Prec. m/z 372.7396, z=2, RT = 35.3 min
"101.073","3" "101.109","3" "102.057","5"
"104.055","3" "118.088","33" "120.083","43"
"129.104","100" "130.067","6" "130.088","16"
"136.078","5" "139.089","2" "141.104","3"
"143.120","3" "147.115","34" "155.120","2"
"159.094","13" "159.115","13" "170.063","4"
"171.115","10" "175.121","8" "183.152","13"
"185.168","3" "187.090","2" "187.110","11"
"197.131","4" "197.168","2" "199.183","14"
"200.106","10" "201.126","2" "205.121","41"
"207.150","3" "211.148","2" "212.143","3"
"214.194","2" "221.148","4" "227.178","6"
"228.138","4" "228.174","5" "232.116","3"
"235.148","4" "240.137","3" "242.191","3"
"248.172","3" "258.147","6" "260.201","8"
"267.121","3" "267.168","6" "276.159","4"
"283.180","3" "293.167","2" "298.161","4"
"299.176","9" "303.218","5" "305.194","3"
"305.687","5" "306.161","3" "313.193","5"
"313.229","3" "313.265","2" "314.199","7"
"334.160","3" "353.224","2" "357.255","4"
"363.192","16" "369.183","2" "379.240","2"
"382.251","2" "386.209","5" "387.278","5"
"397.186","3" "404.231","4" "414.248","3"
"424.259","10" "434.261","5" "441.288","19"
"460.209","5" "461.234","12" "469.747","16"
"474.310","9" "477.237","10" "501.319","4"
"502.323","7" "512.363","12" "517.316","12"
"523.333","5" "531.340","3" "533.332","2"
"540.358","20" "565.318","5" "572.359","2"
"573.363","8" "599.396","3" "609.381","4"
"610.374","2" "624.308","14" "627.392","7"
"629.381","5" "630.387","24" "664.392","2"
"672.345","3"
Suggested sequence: KIAQVSV
Probability: 95%
Calculated monoisotopic mass: 743.4541 Da | Precursor mass error: +14.1 ppm | Share of listed intensity explained: 27% | Protein's organism: Brochothrix thermosphacta | Precursor neutral mass: 743.465 Da
Annotated peaks: y2 = 205.121 | y1 = 118.088 | b5 = 540.358 | b4 = 441.288 | a5 = 512.363 | y2-H2O = 187.110 | b4-NH3 = 424.259 | internal AQV = 299.176 | b6 = 627.392 | b6++ = 314.199 | b5-NH3 = 523.333 | internal IAQ = 313.193 | b6-NH3++ = 305.687 | internal AQVS = 386.209 | b6-H2O = 609.381 | b4++ = 221.148 | Imm-Q = 101.073 | a6 = 599.396 | b2 = 242.191 | b6-H2O++ = 305.194 | b4-H2O++ = 212.143 | a1 = 101.109 | b3 = 313.229 | a2 = 214.194

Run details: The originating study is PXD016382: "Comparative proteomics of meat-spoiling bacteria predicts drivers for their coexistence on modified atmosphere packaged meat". Recorded for this sample: material: bacterial cells; medium: meat simulation medium; time: exponential growth phase. Digest: trypsin. Recorded with HCD fragmentation (instrument: Q Exactive HF-X).